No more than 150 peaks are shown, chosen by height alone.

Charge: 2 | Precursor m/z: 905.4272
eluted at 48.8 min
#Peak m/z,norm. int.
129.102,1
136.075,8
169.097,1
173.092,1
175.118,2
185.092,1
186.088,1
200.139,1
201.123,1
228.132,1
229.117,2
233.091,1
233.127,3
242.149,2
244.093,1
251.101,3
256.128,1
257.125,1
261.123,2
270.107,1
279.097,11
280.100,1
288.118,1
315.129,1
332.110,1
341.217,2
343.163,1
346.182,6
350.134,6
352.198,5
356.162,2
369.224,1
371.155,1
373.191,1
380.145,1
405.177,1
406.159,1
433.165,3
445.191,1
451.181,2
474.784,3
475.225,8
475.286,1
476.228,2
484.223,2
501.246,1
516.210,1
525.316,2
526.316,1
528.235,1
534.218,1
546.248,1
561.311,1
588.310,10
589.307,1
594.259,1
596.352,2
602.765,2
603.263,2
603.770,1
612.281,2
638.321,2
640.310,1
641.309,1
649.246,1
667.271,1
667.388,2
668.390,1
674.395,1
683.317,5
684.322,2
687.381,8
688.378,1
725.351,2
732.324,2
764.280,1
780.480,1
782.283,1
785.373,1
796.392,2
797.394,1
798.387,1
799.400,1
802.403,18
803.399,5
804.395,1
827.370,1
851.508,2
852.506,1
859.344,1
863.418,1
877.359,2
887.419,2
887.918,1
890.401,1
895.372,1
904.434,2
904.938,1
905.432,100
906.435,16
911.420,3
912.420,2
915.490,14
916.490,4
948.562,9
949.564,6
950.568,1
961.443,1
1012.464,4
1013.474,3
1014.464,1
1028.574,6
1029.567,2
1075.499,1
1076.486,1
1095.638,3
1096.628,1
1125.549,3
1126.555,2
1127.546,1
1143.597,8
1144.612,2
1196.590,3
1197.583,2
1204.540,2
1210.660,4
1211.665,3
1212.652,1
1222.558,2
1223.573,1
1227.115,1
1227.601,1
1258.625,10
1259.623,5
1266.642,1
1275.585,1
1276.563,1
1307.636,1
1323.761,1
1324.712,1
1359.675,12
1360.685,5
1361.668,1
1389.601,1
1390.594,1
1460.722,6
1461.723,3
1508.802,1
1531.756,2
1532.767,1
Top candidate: YDATTDDLIDVIEGNR
Confidence: 0.99
Other candidates: none found
Modified residues: none; Chemical formula: C76H120N20O31; Monoisotopic mass: 1808.8428 Da; Matched intensity: 60%; Cleavages seen: 13 of 15; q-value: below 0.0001; Taxon: Nezara viridula; Neutral mass: 1808.840 Da
Fragment ions:
136.075: immonium Y
173.092: int AT
175.118: y1
201.123: int DL-CO
229.117: int DL
251.101: a2
270.107: int DAT-H2O
279.097: b2
280.100: b2 13C
288.118: int DAT
332.110: int TDD
346.182: y3
350.134: b3
445.191: int TDDL
451.181: b4
475.225: y4
476.228: y4 13C
534.218: b5-H2O
588.310: y5
649.246: b6-H2O
687.381: y6
688.378: y6 13C
764.280: b7-H2O
782.283: b7
785.373: y7-NH3
802.403: y7
877.359: b8-H2O
895.372: b8
905.432: parent 2+
915.490: y8
916.490: y8 13C
1028.574: y9
1143.597: y10
1204.540: b11-H2O
1258.625: y11
1259.623: y11 13C
1359.675: y12
1360.685: y12 13C
1460.722: y13
1461.723: y13 13C
1531.756: y14
1532.767: y14 13C

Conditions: Source species: Nezara viridula. Salivary gland proteomes of two phytophagous stink bugs, the invasive brown marmorated stink bug and the native southern green stink bug, were characterised by LC-MS/MS to compare salivary protein functions relevant to plant-insect interactions. This part of the dataset holds the southern green stink bug sample. Salivary glands from four mature females dissected, crushed and sonicated in extraction buffer; reduced, alkylated, cleaned up with a 2D Clean-Up Kit, digested in solution with trypsin; LC-MS/MS on Q Exactive Plus, positive ion mode. Recorded for this sample: material: salivary glands; sex and stage: mature female; extract: soluble protein extract, trypsin digest. Cleavage enzyme: trypsin. Data were collected on Q Exactive Plus.